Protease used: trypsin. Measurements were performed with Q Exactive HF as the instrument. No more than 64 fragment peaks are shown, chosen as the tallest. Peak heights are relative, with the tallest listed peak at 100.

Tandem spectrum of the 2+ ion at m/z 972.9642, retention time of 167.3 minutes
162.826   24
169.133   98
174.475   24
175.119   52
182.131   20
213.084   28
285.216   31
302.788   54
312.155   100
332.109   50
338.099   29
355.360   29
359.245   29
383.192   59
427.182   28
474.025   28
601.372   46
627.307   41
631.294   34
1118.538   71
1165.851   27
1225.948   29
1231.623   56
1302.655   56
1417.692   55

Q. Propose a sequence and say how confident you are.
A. TDDPVDAIEQMEIELAR
Estimated confidence: 99%
Also possible: -

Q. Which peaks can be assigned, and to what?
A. 312.155 internal DPV; 1118.538 y9+; 383.192 internal PVDA; 1302.655 y11+; 1231.623 y10+; 1417.692 y12+; 175.119 y1+; 332.109 b3+; 601.372 y5+; 359.245 y3+; 427.182 internal DDPV

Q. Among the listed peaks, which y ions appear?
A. y1, y3, y5, y9, y10, y11 and y12.

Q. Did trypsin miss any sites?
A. Count: 0.

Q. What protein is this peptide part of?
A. Chromosome partition protein (mukB, B4ET39, Proteus mirabilis), residues 1205 to 1221.